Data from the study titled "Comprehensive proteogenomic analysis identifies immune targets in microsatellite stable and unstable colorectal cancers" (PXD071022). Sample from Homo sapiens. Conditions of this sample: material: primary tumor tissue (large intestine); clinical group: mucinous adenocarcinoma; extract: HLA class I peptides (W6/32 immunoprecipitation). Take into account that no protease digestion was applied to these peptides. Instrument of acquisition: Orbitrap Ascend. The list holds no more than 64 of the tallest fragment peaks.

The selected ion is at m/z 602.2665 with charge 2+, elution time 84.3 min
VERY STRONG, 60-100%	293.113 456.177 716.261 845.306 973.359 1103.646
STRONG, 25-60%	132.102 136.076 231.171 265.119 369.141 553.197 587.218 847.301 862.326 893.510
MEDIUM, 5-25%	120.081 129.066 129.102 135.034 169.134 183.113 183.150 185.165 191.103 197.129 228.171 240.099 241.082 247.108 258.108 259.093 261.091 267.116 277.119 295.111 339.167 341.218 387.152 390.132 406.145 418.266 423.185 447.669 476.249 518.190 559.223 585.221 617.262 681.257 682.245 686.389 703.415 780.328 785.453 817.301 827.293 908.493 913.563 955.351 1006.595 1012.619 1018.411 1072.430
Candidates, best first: {"YEYMEEQVI": "99%"}
PTMs: none
Calculated mass: 1202.5165 Da
Mass error: +1.6 ppm
Intensity explained: 60%
Source protein: Diamine acetyltransferase 1 (SAT1, P21673)
Taxon: Homo sapiens
Peak annotations: y1 (132.102); y2 (231.171); b2 (293.113); b3 (456.177); b4 (587.218); b5 (716.261); b6 (845.306); b7 (973.359); b8 (1072.430); y3-H2O (341.218); b6-H2O (827.293); b7-H2O (955.351); a2 (265.119); a4 (559.223); int. EQ-H2O (240.099); int. EE-H2O (241.082); int. EQ (258.108); int. EE (259.093); int. ME (261.091); int. YM-CO (267.116); int. YM (295.111); int. EEQ-H2O (369.141); int. EEQ (387.152); int. MEE (390.132); int. MEEQ (518.190); int. EYME (553.197); imm(Y) (136.076)
Probably co-isolated: VPITFQVKVTA (2+), giving y2 (191.103); b2 (197.129); y4 (418.266); b6 (686.389); b7 (785.453); y8 (893.510); y9 (1006.595); b9 (1012.619); y10 (1103.646)